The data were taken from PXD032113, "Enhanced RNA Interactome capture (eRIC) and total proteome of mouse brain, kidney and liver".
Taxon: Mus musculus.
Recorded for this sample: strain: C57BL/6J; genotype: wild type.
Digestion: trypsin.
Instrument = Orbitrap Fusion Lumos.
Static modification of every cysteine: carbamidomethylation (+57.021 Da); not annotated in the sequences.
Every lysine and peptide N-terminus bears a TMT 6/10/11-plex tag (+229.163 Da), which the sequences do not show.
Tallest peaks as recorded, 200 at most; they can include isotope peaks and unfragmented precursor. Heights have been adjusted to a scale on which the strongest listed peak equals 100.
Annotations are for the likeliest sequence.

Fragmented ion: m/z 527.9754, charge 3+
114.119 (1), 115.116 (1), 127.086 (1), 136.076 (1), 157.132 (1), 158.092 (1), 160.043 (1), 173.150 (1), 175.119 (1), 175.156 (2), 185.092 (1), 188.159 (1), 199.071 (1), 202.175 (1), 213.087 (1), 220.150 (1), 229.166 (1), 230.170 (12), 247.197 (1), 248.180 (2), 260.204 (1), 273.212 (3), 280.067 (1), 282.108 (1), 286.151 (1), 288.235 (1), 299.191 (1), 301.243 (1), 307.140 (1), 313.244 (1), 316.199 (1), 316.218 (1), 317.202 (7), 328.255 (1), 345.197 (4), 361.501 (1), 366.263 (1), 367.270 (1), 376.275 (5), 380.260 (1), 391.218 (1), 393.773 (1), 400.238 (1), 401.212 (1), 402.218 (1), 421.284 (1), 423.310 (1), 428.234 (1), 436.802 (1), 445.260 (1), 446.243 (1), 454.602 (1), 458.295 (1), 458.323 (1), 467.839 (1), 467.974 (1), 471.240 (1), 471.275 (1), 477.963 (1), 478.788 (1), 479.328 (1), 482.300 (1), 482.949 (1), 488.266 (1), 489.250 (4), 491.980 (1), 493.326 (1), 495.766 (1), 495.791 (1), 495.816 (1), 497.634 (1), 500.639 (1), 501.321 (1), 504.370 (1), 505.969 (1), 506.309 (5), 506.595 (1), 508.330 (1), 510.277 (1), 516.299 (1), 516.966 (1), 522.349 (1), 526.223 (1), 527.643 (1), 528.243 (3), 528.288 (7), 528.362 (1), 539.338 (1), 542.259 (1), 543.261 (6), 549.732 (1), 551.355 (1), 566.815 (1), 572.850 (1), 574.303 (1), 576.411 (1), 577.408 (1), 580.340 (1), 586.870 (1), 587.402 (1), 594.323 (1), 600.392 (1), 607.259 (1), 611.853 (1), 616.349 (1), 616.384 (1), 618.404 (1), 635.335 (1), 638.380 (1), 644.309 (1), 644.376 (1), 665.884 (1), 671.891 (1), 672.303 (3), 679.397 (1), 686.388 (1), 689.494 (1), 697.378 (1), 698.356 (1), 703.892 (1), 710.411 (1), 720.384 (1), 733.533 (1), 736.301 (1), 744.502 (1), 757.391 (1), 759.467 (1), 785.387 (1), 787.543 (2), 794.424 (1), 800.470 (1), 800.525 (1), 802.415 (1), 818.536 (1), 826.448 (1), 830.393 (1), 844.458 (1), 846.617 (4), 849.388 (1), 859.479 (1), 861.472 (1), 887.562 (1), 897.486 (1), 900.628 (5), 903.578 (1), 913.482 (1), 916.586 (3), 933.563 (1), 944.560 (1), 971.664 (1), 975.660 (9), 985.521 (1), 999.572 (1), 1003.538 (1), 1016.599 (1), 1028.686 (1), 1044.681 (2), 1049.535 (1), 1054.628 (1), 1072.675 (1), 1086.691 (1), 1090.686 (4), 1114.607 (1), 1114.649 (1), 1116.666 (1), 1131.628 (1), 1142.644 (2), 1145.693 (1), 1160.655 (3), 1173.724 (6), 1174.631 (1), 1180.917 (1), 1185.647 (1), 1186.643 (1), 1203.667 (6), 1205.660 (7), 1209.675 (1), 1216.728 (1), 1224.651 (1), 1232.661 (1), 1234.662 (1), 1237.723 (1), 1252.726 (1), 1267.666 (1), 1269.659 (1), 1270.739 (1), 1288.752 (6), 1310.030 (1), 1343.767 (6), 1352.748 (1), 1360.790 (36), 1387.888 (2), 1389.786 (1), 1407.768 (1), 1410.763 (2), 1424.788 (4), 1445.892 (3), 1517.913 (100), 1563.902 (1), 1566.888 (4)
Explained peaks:
230.170 whole tag
317.202 a1
345.197 b1
367.270 y2++
376.275 y1
428.234 b2-CH4SO
479.328 y4-H2O++
543.261 b3-CH4SO
607.259 b3
672.303 b4-CH4SO
733.533 y2
736.301 b4
785.387 b5-CH4SO
846.617 y3
849.388 b5
975.660 y4
1072.675 y5-H2O
1090.686 y5
1142.644 b6-CH4SO
1173.724 y6-CH4SO
1237.723 y6
Top hit: DM[+15.9949]DELKK
Estimated confidence: 0.90
Explained intensity: 19%
Measured neutral mass: 1580.904 Da